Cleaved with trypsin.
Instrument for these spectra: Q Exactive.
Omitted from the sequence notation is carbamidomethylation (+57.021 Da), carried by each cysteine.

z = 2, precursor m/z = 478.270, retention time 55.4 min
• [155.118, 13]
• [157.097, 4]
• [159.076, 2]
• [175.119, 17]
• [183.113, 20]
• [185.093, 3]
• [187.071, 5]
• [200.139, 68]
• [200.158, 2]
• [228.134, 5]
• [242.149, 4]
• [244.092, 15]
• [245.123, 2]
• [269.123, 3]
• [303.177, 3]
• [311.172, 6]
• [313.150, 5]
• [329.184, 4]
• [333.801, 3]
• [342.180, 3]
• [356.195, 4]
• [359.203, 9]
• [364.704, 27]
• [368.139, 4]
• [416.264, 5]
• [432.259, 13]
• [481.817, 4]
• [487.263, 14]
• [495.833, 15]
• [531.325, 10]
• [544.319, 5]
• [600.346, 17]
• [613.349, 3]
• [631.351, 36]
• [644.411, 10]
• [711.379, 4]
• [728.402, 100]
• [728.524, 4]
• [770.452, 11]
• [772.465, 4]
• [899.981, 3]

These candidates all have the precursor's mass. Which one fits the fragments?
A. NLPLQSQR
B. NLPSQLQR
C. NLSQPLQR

Choice B (NLPSQLQR).

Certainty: very high, 99%
Peak labels:
internal PS-CO 157.097
y1 175.119
internal PS 185.093
a2 200.139
b2 228.134
internal QL 242.149
y2 303.177
internal SQL-H2O 311.172
internal PSQ 313.150
internal SQL 329.184
y6-NH3(2+) 356.195
y6(2+) 364.704
y3 416.264
y4 544.319
y5 631.351
y6-NH3 711.379
y6 728.402
Apparently also in the isolation window: ADGLLSPQR/2 at m/z 478.76, with b2 187.071, b3 244.092, y4 487.263, y5 600.346, y7 770.452